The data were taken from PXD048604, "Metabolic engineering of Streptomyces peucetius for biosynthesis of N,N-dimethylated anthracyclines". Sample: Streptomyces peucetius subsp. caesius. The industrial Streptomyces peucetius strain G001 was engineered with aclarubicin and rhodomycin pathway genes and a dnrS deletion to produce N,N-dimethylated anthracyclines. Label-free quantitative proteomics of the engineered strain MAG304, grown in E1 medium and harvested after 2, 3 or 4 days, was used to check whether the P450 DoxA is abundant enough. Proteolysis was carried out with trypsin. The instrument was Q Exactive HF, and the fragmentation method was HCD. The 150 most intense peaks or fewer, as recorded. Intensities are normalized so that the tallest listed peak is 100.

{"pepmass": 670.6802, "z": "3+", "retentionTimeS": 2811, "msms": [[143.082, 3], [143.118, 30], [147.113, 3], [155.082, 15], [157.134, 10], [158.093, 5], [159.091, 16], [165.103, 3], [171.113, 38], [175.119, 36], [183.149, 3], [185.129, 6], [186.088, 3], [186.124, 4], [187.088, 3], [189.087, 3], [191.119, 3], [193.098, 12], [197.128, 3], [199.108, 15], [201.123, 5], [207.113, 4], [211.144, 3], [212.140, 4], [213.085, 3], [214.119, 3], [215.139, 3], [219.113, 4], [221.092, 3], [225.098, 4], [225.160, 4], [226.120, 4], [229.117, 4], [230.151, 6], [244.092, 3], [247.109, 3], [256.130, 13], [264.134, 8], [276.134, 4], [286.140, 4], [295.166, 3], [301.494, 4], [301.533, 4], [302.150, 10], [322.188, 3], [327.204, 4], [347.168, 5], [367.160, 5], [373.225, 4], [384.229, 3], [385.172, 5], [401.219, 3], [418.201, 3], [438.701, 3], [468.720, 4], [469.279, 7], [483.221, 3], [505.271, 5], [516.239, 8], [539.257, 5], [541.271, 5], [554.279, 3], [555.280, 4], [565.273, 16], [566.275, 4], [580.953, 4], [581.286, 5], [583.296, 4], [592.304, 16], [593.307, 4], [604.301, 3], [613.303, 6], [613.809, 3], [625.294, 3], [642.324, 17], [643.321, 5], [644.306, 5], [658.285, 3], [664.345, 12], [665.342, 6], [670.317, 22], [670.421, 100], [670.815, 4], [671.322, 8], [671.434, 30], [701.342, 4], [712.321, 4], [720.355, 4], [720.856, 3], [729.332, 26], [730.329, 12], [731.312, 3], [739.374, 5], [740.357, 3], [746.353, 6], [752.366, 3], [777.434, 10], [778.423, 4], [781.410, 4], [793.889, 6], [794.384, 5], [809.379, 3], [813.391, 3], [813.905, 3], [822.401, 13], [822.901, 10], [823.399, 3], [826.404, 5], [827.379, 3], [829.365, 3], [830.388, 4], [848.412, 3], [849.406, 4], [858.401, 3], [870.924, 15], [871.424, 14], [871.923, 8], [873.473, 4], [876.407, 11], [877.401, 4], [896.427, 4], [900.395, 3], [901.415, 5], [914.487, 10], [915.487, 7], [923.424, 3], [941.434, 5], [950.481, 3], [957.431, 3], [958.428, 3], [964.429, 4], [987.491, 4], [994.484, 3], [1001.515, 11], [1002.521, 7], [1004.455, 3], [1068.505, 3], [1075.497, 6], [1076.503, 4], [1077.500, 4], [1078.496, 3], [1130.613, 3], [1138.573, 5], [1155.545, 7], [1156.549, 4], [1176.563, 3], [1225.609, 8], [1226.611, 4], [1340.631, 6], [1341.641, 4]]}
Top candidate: AVVPGFVDSHSHLVFAGDR
Reliability: secure
Not ruled out: -
Modified residues: none | Chemical formula: C91H136N26O26 | Theoretical neutral mass: 2009.0119 Da | Error: +3.4 ppm | Bonds covered: 16 of 18 | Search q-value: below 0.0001 | Neutral mass: 2009.019 Da | Order taken from the database: A1-V2, G17-D18
Peak labels: 175.119 [y1]; 347.168 [y3]; 418.201 [y4]; 565.273 [y5]; 664.345 [y6]; 777.434 [y7]; 914.487 [y8]; 1001.515 [y9]; 1138.573 [y10]; 1225.609 [y11]; 613.303 [y11++]; 1340.631 [y12]; 720.355 [y13++]; 793.889 [y14++]; 822.401 [y15++]; 870.924 [y16++]; 580.953 [y16+++]; 171.113 [b2]; 158.093 [y1-NH3]; 604.301 [y11-H2O++]; 813.391 [y15-H2O++]; 143.118 [a2]; 244.092 [internal AGD]; 276.134 [internal FAG]; 302.150 [internal PGF]; 401.219 [internal VPGF]; 566.275 [y5 M+1]; 581.286 [y16+++ M+1]; 613.809 [y11++ M+1]; 720.856 [y13++ M+1]; 794.384 [y14++ M+1]; 822.901 [y15++ M+1]; 823.399 [y15++ M+2]; 871.424 [y16++ M+1]; 871.923 [y16++ M+2]; 915.487 [y8 M+1]; 1002.521 [y9 M+1]; 1226.611 [y11 M+1]; 1341.641 [y12 M+1]